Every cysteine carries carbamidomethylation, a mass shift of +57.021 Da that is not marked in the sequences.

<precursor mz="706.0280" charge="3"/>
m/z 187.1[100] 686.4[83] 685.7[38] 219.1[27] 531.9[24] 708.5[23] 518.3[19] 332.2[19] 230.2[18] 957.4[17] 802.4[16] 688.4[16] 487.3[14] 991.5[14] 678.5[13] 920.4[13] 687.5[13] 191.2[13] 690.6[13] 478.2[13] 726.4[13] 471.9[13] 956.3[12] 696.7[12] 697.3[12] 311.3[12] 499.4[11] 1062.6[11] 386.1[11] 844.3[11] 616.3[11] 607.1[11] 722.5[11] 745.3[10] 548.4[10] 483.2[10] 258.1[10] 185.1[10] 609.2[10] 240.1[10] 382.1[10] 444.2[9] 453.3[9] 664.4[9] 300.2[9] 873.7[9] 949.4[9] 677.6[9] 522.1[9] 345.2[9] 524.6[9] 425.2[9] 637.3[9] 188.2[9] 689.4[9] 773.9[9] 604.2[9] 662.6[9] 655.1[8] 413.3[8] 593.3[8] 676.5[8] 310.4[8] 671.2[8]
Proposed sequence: AFLADPSAFAAAAPAAAATTAAPA
Probability correct: 0.90
Alternatives: -
Formula: C96H146N24O30
Theoretical neutral mass: 2115.0637 Da
Mass error: -0.7 ppm
Bond coverage: 10 of 23
Organism: Mus musculus
Measured neutral mass: 2115.062 Da
Annotation: 187.1: y2, 219.1: b2, 240.1: y3-H2O, 258.1: y3, 332.2: b3, 518.3: b5, 686.4: b15 2+, 722.5: b16 2+, 726.4: y9-H2O, 920.4: b9, 991.5: b10, 1062.6: b11

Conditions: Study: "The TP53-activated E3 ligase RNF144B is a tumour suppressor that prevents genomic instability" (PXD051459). Material from Mus musculus was analysed. The study asks which proteins the TP53 target E3 ubiquitin ligase RNF144B controls during suppression of transformation. Oncogene-expressing (E1A and HRas G12V) mouse embryonic fibroblasts carrying a control shRNA against Renilla luciferase or an shRNA against Rnf144b were compared by label-free steady-state proteomics in three biological replicates each. Sample details: material: oncogene-expressing (E1A, HRas G12V) mouse embryonic fibroblasts; genotype: control shRNA (Renilla); medium: DMEM with 10% FBS. Cleavage enzyme: trypsin. Instrument: Orbitrap Eclipse; fragmentation: HCD. MS2 resolution: low (0.5 m/z tolerance).